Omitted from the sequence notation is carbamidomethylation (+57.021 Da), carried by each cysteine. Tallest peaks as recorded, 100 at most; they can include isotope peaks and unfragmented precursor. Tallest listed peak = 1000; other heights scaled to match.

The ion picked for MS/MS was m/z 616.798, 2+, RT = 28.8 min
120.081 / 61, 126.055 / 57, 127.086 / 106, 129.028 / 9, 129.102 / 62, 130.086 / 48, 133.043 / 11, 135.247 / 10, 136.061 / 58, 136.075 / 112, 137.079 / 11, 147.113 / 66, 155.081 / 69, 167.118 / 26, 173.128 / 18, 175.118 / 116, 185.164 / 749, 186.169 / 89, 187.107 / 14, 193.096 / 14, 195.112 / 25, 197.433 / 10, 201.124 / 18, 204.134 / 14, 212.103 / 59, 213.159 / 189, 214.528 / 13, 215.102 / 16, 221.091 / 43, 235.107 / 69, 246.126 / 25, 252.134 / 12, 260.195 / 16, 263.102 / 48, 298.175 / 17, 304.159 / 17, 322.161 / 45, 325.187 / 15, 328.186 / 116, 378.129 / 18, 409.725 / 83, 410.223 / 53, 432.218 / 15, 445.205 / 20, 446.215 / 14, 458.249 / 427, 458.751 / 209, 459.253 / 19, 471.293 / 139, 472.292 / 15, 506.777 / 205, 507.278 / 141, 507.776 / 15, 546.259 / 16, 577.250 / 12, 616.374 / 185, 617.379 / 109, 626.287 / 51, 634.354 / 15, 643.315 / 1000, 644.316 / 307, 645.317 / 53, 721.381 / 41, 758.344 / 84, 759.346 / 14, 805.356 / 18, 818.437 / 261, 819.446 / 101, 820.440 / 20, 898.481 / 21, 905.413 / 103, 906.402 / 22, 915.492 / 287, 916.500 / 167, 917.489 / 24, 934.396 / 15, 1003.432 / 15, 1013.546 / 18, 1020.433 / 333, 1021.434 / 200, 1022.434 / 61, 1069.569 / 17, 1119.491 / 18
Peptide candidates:
  LVDFDPNQER | 0.99
Calculated mass: 1231.5833 Da
Intensity explained: 52%
Order not fixed by the main ion series: none
Ion assignments: 120.081: F immonium, 175.118: y1, 185.164: a2, 186.169: a2 13C, 187.107: internal VD-CO, 212.103: internal PN, 213.159: b2, 215.102: internal VD, 235.107: internal DF-CO, 263.102: internal DF, 304.159: y2, 322.161: y5^2, 328.186: b3, 378.129: internal DFD, 432.218: y3, 546.259: y4, 626.287: y5-NH3, 643.315: y5, 644.316: y5 13C, 645.317: y5 13C2, 758.344: y6, 759.346: y6 13C, 905.413: y7, 1020.433: y8, 1021.434: y8 13C, 1022.434: y8 13C2, 1119.491: y9

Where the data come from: Species sampled: Homo sapiens. Experimental condition: run type: fraction series; strain: HCCLM3; material: cells; health: hepatocellular carcinoma; method: Q Exactive, data-dependent LC-MS/MS. Tandem mass spectra were obtained by HCD.